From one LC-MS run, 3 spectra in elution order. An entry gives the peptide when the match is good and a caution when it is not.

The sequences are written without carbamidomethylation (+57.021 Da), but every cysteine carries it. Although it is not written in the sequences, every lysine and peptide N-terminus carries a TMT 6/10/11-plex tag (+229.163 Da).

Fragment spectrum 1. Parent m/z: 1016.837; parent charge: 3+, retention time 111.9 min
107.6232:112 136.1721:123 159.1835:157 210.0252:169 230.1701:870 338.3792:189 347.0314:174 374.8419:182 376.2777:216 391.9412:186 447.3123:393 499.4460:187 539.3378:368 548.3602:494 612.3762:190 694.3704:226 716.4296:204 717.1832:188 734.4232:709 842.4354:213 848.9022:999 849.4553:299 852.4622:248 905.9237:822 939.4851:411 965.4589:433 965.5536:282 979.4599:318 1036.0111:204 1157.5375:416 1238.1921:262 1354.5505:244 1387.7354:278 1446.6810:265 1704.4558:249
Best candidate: no reliable match
Observed mass: 3047.489 Da

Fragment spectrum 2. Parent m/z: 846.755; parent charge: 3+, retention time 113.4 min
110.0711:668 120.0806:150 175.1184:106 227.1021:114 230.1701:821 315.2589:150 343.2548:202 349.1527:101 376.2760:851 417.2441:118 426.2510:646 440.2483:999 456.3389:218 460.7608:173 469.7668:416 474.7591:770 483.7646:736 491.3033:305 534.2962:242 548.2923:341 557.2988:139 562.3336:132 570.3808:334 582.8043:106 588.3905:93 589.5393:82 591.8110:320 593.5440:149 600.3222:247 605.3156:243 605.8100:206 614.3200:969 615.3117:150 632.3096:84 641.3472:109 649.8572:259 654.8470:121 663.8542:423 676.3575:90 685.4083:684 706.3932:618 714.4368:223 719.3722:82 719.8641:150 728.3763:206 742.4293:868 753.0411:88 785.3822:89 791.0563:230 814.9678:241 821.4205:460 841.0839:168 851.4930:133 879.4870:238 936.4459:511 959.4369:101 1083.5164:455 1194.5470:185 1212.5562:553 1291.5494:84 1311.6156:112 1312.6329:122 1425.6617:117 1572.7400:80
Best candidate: not identified
Observed mass: 2537.243 Da

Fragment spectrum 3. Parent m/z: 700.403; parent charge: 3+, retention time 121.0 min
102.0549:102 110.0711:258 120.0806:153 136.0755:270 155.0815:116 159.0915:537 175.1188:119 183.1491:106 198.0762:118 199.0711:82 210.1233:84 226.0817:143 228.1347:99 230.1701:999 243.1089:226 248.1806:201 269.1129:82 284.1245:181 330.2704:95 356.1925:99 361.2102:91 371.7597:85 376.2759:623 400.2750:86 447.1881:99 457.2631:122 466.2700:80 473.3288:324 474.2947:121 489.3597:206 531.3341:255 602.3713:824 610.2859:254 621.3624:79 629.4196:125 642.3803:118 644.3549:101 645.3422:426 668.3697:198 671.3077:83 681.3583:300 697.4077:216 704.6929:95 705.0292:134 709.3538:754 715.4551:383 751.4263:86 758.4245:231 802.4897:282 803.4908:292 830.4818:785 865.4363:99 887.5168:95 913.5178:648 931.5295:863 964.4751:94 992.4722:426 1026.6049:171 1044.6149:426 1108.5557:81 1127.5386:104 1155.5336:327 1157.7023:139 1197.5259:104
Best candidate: no reliable match
Observed mass: 2098.187 Da

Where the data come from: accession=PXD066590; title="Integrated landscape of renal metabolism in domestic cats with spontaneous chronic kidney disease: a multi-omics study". The sample under study is from Felis catus. Recorded for this sample: material: kidney medulla. Enzyme: trypsin. Instrument used: Orbitrap Fusion Lumos.